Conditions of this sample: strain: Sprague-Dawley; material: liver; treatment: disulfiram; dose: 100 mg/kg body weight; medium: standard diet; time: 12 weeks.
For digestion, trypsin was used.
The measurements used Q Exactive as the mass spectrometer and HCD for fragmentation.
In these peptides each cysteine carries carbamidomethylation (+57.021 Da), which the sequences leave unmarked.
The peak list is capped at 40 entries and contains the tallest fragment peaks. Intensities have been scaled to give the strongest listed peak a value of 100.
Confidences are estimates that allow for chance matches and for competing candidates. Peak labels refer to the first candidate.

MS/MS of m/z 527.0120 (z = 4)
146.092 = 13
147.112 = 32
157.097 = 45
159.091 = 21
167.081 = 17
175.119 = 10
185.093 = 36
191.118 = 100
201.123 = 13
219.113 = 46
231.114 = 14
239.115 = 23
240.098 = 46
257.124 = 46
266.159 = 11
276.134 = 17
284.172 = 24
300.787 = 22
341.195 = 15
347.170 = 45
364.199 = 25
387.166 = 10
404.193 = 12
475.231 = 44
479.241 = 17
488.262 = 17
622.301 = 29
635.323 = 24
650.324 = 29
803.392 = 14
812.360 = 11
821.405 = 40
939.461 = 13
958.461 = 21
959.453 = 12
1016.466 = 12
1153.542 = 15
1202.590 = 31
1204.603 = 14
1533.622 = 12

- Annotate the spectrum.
  147.112 is y1 +K, 284.172 is y2 +H, 341.195 is y3 +G, 488.262 is y4 +F, 635.323 is y5 +F, 821.405 is y6 +W, 958.461 is y7 +H, 1202.590 is y9 +PF, 650.324 is y10^2+ +P, 219.113 is b2 +AF, 347.170 is b3 +Q, 475.231 is b4 +Q, 622.301 is b5 +F, 266.159 is y2-H2O, 191.118 is a2, 157.097 is internal PS-CO, 167.081 is internal PS-H2O, 185.093 is internal PS, 257.124 is internal QQ, 276.134 is internal FQ, 404.193 is internal FQQ, 479.241 is internal PPFH, 159.091 is imm W

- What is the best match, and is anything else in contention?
  AFQQFPSPPFHWFFGHK
Certainty: 0.99
Close rivals: n/a